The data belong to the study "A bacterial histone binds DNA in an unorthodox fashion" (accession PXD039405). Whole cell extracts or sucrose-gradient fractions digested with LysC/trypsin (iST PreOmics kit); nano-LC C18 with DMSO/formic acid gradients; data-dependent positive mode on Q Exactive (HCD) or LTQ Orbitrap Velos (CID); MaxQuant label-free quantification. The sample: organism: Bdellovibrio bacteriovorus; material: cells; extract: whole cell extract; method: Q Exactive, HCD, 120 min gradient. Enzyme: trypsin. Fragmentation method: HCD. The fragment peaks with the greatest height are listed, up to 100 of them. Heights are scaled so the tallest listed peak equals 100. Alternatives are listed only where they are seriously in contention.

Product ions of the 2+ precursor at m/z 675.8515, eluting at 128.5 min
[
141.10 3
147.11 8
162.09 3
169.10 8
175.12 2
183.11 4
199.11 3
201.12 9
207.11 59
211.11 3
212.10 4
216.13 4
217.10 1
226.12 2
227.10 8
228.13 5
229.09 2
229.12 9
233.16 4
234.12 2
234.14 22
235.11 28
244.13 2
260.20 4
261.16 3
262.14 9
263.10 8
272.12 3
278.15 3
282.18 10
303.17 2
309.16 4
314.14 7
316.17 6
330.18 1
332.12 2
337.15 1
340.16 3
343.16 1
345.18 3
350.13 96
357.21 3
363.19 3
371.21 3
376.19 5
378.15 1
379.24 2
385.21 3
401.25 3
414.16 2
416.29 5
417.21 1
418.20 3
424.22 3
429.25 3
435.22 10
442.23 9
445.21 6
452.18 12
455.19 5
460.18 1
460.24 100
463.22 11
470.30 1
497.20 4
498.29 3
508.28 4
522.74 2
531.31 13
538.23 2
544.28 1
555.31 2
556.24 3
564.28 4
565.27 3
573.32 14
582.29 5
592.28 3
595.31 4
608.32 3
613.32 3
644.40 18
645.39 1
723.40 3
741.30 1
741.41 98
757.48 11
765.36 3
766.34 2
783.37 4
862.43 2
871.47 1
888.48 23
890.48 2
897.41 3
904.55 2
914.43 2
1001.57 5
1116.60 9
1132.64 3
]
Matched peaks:
| m/z | ion |
|---|---|
| 141.10 | internal PA-CO |
| 147.11 | y1 |
| 169.10 | internal PA |
| 199.11 | internal PE-CO |
| 201.12 | internal DL-CO |
| 207.11 | a2 |
| 216.13 | y2-H2O |
| 217.10 | b2-H2O |
| 227.10 | internal PE |
| 229.12 | internal DL |
| 233.16 | internal LF-CO |
| 234.14 | y2 |
| 235.11 | b2 |
| 261.16 | internal LF |
| 263.10 | internal FD |
| 282.18 | internal PAL |
| 314.14 | internal PES |
| 316.17 | internal FPA |
| 332.12 | b3-H2O |
| 345.18 | y3-H2O |
| 350.13 | b3 |
| 363.19 | y3 |
| 371.21 | y7²⁺ |
| 429.25 | internal LFPA |
| 435.22 | a4 |
| 442.23 | y4-H2O |
| 445.21 | b4-H2O |
| 460.24 | y4 |
| 463.22 | b4 |
| 508.28 | internal PALPE |
| 555.31 | y5-H2O |
| 573.32 | y5 |
| 592.28 | b5-H2O |
| 723.40 | y7-H2O |
| 741.41 | y7 |
| 888.48 | y8 |
| 1001.57 | y9 |
| 1116.60 | y10 |
Proposed sequence: SFDLFPALPESK
Confidence: almost certain, 99%
Mass error: +1.3 ppm; Share of listed intensity explained: 73%; Bond coverage: 9 of 11; Source protein: Delta-aminolevulinic acid dehydratase (B9G79_02255, A0A1Z3N4R8); Location: 74-85; Neutral mass: 1349.688 Da